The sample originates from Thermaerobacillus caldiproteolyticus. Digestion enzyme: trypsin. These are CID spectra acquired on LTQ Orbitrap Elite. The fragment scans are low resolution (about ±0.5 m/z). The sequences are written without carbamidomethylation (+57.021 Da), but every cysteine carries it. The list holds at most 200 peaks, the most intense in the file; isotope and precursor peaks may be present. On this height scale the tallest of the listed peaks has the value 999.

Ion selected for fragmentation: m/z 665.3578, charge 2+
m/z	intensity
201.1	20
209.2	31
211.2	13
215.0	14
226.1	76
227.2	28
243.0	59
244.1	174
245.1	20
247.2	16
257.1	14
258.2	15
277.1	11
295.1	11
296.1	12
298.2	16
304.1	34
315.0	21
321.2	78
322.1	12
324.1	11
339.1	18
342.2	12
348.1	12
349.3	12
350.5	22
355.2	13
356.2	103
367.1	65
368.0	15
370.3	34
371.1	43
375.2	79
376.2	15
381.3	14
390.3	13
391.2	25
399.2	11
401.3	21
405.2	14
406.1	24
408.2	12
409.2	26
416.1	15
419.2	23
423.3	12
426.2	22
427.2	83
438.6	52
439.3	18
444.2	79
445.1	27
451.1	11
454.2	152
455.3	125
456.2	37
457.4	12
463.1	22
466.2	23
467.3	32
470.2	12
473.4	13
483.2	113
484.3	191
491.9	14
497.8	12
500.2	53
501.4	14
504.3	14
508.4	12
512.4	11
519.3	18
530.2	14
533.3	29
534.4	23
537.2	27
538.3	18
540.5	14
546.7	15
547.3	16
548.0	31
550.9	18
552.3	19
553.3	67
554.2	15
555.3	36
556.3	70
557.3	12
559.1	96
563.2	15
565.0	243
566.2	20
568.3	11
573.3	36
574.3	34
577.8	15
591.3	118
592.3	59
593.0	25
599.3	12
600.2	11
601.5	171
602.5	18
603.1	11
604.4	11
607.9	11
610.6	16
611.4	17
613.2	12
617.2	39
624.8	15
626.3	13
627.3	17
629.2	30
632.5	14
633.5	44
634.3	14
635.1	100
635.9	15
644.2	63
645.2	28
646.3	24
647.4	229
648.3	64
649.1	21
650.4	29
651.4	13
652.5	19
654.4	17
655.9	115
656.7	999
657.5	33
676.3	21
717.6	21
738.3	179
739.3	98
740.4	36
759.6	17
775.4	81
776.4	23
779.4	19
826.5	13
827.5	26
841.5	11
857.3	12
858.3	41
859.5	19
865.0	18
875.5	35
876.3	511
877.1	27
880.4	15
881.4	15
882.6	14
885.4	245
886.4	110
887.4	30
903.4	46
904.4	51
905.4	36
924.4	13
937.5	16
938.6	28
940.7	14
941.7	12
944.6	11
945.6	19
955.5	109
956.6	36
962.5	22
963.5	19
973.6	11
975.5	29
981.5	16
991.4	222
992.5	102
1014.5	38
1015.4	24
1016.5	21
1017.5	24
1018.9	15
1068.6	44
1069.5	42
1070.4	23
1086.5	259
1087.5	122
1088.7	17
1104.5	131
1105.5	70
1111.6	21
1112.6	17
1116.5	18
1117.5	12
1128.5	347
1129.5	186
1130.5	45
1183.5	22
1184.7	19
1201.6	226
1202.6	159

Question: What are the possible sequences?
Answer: {"KPLSELASEMPK": "99%"}

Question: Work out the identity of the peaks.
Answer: y2 (244.1); y3 (375.2); y5 (591.3); y7 (775.4); y8 (904.4); y9 (991.4); y10 (1104.5); y11 (1201.6); y11++ (601.5); b4 (426.2); b5 (555.3); b9 (955.5); b10 (1086.5); y5-H2O (573.3); y6-H2O (644.2); b2-NH3 (209.2); b3-H2O (321.2); b4-NH3 (409.2); b5-H2O (537.2); b6-H2O (650.4); b10-H2O (1068.6); precursor-H2O++ (656.7); y3 M+1 (376.2); y5 M+1 (592.3); b6-H2O M+1 (651.4); y7 M+1 (776.4); y8 M+1 (905.4); b9 M+1 (956.6); y9 M+1 (992.5); y10 M+1 (1105.5); y11 M+1 (1202.6)

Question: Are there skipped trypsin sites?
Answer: No, none.

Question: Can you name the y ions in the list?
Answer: y2, y3, y5, y7, y8, y9, y10 and y11.